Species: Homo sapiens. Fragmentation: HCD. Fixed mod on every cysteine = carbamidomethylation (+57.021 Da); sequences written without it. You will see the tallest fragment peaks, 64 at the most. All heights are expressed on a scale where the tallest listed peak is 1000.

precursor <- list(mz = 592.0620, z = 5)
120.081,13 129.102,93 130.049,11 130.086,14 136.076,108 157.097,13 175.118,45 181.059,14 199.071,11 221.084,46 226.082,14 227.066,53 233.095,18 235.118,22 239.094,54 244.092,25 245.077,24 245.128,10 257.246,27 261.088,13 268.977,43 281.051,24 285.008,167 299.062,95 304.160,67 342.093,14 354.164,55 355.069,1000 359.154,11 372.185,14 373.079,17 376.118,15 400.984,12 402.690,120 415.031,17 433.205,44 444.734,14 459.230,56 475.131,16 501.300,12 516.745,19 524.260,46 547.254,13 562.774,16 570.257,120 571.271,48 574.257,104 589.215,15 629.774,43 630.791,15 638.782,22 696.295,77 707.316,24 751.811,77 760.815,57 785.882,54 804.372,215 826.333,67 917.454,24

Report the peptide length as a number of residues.
It contains 24 residues.

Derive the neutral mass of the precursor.
2955.274 Da, i.e. (m/z − 1.00728) × 5.

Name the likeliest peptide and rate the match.
#1 IKNETEDQYALMEDEDDLPHHEER - almost certain

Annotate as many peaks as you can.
[(804.372, "y6"), (570.257, "y4"), (402.690, "y6++"), (136.076, "imm(Y)"), (574.257, "y9++"), (751.811, "y12-H2O++"), (696.295, "y11++"), (304.160, "y2"), (826.333, "y13++"), (760.815, "y12++"), (459.230, "y7++"), (354.164, "y5++"), (175.118, "y1"), (433.205, "y3"), (629.774, "y10-H2O++"), (707.316, "y5"), (917.454, "y7"), (638.782, "y10++"), (516.745, "y8++"), (475.131, "int. DEDD"), (376.118, "int. MED"), (372.185, "int. KNE")]